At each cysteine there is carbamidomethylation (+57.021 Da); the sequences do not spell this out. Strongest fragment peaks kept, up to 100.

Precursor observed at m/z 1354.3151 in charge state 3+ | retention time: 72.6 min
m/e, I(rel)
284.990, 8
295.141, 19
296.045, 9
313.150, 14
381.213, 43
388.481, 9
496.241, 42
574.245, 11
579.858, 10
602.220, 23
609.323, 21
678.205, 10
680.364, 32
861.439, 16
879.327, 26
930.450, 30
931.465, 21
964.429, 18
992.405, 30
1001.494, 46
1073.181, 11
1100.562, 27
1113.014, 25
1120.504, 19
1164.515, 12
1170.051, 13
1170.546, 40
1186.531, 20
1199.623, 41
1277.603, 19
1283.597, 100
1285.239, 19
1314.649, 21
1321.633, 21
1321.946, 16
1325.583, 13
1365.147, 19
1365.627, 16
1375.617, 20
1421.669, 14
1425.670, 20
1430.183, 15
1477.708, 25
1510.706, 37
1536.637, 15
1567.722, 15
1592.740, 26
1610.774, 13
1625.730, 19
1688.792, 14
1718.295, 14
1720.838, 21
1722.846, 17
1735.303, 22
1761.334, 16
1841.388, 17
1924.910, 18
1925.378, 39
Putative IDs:
- VIPSQCENYIKNYINGGQFDKDYDVVASYAIDYAK | firm
PTMs: only the fixed ones
Molecular formula: C183H270N44O59S
Peak annotations: internal PSQ-H2O (295.14), internal PSQ (313.15), y3 (381.21), y4 (496.24), internal PSQCE (602.22), y5 (609.32), y6 (680.36), y8 (930.45), y9 (1001.49), y10 (1100.56), y20(2+) (1113.01), y21(2+) (1170.05), y11 (1199.62), b22-H2O(2+) (1283.60), y12 (1314.65), y24(2+) (1365.15), b23-NH3(2+) (1365.63), y13 (1477.71), y14 (1592.74), y29(2+) (1688.79), b30-NH3(2+) (1718.30), y15 (1720.84), b14 (1722.85), y33(2+) (1924.91)

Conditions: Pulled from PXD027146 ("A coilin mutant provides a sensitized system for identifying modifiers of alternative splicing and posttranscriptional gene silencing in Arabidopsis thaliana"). Sample origin: Arabidopsis thaliana. Experimental condition: strain: Col-0; material: seedlings; time: 2 weeks old. Protease for the digest: trypsin. Fragmentation: HCD; instrument: Q Exactive.